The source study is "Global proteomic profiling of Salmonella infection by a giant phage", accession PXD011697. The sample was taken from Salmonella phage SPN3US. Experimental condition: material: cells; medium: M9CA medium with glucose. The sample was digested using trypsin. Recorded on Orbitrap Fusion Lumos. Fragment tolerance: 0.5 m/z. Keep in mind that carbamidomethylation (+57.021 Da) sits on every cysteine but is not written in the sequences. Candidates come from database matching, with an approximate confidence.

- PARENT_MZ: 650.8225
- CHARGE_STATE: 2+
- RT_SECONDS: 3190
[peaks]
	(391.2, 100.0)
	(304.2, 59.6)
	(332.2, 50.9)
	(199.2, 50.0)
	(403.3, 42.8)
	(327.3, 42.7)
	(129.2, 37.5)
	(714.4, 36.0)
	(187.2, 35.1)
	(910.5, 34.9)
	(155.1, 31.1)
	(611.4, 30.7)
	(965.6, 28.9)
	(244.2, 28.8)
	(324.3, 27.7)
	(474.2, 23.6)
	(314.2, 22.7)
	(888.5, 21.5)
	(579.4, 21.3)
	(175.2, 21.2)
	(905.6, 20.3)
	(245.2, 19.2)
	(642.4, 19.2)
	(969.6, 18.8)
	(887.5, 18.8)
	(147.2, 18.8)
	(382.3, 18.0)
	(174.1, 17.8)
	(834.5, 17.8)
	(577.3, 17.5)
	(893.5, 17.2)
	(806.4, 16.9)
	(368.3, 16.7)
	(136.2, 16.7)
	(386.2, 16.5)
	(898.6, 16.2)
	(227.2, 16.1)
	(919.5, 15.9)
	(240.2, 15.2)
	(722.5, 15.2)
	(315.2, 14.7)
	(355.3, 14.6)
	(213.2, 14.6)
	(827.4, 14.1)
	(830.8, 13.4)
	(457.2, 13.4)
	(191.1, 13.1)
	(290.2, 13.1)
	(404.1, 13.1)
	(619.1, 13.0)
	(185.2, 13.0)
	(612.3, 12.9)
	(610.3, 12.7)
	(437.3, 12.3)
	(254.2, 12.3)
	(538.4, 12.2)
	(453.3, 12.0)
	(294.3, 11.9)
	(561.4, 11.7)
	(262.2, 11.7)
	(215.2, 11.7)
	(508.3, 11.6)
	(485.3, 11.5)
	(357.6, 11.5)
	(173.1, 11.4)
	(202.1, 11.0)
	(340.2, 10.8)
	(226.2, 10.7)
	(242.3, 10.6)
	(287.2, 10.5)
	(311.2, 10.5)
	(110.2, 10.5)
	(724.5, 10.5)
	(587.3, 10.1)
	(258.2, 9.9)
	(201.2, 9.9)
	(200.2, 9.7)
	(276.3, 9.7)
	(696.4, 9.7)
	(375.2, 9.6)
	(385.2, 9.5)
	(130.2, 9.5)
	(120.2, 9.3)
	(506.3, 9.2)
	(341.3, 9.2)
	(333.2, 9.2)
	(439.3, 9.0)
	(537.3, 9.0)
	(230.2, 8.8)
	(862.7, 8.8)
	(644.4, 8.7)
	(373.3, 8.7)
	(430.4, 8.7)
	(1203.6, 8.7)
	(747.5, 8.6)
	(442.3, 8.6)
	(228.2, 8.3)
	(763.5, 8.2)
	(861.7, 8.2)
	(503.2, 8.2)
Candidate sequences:
1. W[Dioxidation]LAAIHADPM[Oxidation]K (prob. 80%)
Precursor neutral mass: 1299.630 Da
Assignments: imm(H) 110.2, y(1)-H2O+ 129.2, y(1)+ 147.2, a(1)+ 191.1, y(2)+ 294.3, a(2)+ 304.2, b(2)-H2O+ 314.2, b(2)+ 332.2, a(3)+ 375.2, b(3)-H2O+ 385.2, y(3)+ 391.2, b(3)+ 403.3, b(3)+ 13C 404.1, b(4)+ 474.2, y(9)++ 485.3, y(4)+ 506.3, y(5)+ 577.3, b(5)+ 587.3, y(6)-H2O+ or a(6)+ 696.4, y(6)+ 714.4, b(6)+ 724.5, y(7)+ 827.4, y(8)+ 898.6, b(8)+ 910.5, y(9)+ 969.6